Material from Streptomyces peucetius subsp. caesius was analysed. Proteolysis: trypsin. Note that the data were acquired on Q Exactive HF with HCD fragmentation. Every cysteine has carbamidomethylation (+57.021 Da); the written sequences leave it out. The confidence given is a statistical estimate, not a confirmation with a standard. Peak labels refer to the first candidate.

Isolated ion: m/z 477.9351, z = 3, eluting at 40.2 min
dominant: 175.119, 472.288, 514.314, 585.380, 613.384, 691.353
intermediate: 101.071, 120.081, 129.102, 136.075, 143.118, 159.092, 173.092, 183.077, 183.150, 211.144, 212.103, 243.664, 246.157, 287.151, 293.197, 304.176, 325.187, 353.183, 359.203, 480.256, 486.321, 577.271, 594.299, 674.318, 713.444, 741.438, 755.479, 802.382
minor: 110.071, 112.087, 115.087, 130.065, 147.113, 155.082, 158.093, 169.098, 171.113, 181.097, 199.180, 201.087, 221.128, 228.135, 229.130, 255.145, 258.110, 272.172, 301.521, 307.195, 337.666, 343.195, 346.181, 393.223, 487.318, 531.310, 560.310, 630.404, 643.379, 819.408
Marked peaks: imm(Q) 101.071, imm(R-NH3) 112.087, imm(F) 120.081, y1-NH3 158.093, y1 175.119, int PL-CO 183.150, int PL 211.144, int PN 212.103, int VQ 228.135, y2-NH3 229.130, y2 246.157, b2-NH3 287.151, b2 304.176, b5(2+) 307.195, int VQP 325.187, y6-NH3(2+) 337.666, y6(2+) 346.181, y3 393.223, y4 480.256, a4 486.321, b4 514.314, y5-NH3 577.271, y5 594.299, b5 613.384, y6-NH3 674.318, y6 691.353, a6 713.444, b6 741.438, y7-NH3 802.382, y7 819.408
Candidate: FRPLVQPNSFAR 0.99
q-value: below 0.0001 | Measured neutral mass: 1430.783 Da